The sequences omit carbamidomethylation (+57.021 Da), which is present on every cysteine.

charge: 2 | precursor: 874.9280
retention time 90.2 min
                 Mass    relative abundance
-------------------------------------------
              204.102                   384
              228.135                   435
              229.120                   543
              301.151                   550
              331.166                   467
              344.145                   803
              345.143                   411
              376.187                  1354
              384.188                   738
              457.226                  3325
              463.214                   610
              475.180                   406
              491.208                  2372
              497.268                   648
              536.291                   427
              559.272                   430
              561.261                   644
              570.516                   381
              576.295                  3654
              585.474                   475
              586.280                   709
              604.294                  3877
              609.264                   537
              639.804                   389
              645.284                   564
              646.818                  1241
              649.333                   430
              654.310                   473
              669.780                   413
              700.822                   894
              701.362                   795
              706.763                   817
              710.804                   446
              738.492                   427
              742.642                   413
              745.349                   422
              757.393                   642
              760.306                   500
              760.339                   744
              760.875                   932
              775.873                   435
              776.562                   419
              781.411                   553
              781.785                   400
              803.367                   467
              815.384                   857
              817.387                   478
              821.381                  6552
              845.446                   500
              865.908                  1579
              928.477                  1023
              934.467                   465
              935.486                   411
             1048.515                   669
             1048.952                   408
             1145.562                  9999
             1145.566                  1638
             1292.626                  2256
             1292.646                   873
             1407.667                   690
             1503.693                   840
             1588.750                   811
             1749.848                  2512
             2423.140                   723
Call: LDLDFPNLPYLM[Oxidation]D[Dehydrated]GK
Assignment confidence: high
Modified residues: oxidation on M12 and dehydration on D13; Monoisotopic mass: 1747.8491 Da; Intensity explained: 48%; Bond coverage: 9 of 14; Source protein: Glutathione S-transferase (GSTM3, Q2KIV8); Species: Bos taurus; Measured neutral mass: 1747.841 Da
Fragment assignments:
y(7) 821.381
b(5) 604.294
b(4) 457.226
internal DLDF 491.208
y(11) 1292.626
y(10) 1145.566
internal LDF 376.187
y(11) 2+ 646.818
b(8) 928.477
y(13) 2+ 760.875
b(7) 815.384
y(13)-NH3 1503.693
internal DLD 344.145
b(6) 701.362
y(4)-CH4SO 384.188
b(5)-H2O 586.280
y(12) 1407.667
y(9) 1048.515
y(5)-CH4SO 497.268
y(5) 561.261
y(3) 301.151
b(2) 229.120
y(7)-H2O 803.367
y(8) 934.467

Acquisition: Sample origin: Bos taurus. The study follows proteome changes across preimplantation development of bovine embryos produced in vivo in superovulated, inseminated donor cows. Pools of embryos at successive stages (8-12 cell, morula, compact morula, blastocyst in these runs) were compared by label-free spectral counting, with pairwise comparisons between consecutive stages. Enzymatic digestion was performed using trypsin. Instrument used: timsTOF Pro.